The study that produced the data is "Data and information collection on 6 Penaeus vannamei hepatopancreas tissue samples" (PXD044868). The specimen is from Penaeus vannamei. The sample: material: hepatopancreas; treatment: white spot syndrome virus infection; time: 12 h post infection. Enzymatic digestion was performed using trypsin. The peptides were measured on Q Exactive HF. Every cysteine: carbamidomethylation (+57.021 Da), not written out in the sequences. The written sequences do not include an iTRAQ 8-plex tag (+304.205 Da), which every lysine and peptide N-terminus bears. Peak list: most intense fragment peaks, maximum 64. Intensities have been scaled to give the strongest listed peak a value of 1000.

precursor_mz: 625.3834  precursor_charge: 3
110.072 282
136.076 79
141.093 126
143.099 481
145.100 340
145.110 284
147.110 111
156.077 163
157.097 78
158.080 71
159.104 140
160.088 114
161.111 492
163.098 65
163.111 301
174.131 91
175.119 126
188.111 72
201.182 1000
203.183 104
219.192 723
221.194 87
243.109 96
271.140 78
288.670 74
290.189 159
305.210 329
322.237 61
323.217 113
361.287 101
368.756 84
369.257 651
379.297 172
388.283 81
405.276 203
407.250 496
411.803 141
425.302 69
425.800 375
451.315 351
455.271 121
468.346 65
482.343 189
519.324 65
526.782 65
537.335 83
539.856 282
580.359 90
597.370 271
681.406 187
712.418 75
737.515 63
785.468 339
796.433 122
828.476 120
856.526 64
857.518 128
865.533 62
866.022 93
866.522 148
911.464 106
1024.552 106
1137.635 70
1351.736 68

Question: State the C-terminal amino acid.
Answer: K = lysine.

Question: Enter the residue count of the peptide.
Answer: The peptide is 8 residues long.

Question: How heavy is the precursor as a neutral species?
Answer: The m/z less the proton mass (1.00728), all multiplied by 3, is 1873.128 Da.

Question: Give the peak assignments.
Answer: 305.210 tag ion; 369.257 b1^2+; 425.800 b2^2+; 451.315 y1; 482.343 b3^2+; 539.856 b4^2+; 580.359 y2; 597.370 b5^2+; 681.406 y3; 712.418 b7^2+; 737.515 b1; 796.433 y4; 911.464 y5; 1024.552 y6; 1137.635 y7

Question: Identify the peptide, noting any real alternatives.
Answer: KILDDTEK
Probability: 99%

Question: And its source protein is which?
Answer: 26S proteasome non-ATPase regulatory subunit 13 (C7M84_018719, A0A423SGW9), residues 85 to 92.

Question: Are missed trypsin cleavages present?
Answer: Missed after K1; count 1.

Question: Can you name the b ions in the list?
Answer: b1, b2, b3, b4, b5 and b7.

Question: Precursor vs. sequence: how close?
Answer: The mass error is -0.3 ppm, as the calculated m/z is 625.3836.